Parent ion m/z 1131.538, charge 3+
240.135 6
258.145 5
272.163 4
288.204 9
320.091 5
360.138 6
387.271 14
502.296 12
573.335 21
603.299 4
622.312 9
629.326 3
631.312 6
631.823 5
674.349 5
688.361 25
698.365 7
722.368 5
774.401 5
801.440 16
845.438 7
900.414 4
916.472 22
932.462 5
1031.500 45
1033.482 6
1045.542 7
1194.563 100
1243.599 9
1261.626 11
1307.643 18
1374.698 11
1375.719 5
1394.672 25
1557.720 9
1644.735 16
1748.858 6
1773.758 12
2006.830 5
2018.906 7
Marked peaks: 288.204 (y(2)), 387.271 (y(3)), 502.296 (y(4)), 573.335 (y(5)), 688.361 (y(6)), 801.440 (y(7)), 916.472 (y(8)), 1031.500 (y(9)), 1194.563 (y(10)), 1307.643 (y(11)), 1394.672 (y(12)), 1557.720 (y(13)), 1644.735 (y(14)), 1773.758 (y(15)), 2018.906 (y(18)), 360.138 (b(3)), 698.365 (b(6)), 845.438 (b(7)), 932.462 (b(8)), 1045.542 (b(9)), 1261.626 (b(11)), 631.312 (b(11)^2), 1374.698 (b(12)), 1748.858 (b(16)), 1243.599 (b(11)-H2O), 622.312 (b(11)-H2O^2), 722.368 (b(13)-H2O^2), 240.135 (int(EK-H2O)), 258.145 (int(EK))
Candidates, best first:
* TEEKPIFSLDTISSAESM(+31.99)SIYDDIDADVLR	0.85
Modified residues: dioxidation on M18
Chemical formula: C145H230N34O57S
Calculated mass: 3391.5865 Da
Intensity explained: 90%
Cleavages seen: 21 of 29
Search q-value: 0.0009
Source protein: ATP synthase F(1) complex subunit gamma, mitochondrial (ATP5F1C, P05631)
Species: Bos taurus
Observed mass: 3391.592 Da
Residues whose order the peaks leave open: T1-E3, K4-I6, D10-T11, S13-A15, L29-R30

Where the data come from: The sample comes from Bos taurus. Conditions of this sample: strain: German Holstein; material: kidney cortex and medulla; medium: total mixed ration, 15% crude protein. Digestion was done with trypsin. The data come from Q Exactive HF.